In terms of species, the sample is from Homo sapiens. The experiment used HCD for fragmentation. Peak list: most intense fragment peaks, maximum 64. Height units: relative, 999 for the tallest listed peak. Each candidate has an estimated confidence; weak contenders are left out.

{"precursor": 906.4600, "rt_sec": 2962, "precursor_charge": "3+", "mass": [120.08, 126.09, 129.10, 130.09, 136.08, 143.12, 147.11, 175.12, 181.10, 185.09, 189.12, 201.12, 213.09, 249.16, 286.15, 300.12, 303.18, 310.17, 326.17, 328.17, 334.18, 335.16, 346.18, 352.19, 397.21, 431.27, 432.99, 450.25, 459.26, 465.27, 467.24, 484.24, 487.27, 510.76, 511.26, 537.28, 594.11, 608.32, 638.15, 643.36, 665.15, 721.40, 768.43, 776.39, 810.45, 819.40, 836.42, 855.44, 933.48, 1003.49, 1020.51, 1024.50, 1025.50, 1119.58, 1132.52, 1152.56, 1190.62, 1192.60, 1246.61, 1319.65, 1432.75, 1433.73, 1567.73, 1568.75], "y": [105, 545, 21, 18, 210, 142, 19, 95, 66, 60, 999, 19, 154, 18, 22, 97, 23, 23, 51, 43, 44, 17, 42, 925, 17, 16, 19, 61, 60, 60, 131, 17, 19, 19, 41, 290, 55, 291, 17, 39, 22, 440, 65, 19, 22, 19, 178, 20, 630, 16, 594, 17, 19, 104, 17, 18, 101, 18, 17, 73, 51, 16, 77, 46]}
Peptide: [+43.0058]-PLPADALVSAFC[+57.0215]LEAVSPDLASFQR
Reliability: 99%
Molecular formula: C121H189N31O38S
Error: +1.9 ppm
Matched intensity: 39%
Protein: Phenylethanolamine N-methyltransferase (PNMT, P11086)
Position in protein: 172-196
Taxon: Homo sapiens
Neutral mass: 2716.358 Da
Residues whose order the peaks leave open: P1-C12, D19-A21
Peaks accounted for: [(120.08, "imm(F)"), (175.12, "y1"), (185.09, "int(SP)"), (213.09, "int(PD)"), (286.15, "y2-NH3"), (300.12, "int(SPD)"), (303.18, "y2"), (326.17, "int(PDL)"), (397.21, "int(LPAD)"), (450.25, "y3"), (467.24, "y8++"), (484.24, "int(PDLAS)"), (510.76, "y9++"), (537.28, "y4"), (819.40, "y7-NH3"), (836.42, "y7"), (933.48, "y8"), (1003.49, "y9-NH3"), (1020.51, "y9"), (1119.58, "y10"), (1190.62, "y11"), (1319.65, "y12"), (1432.75, "y13")]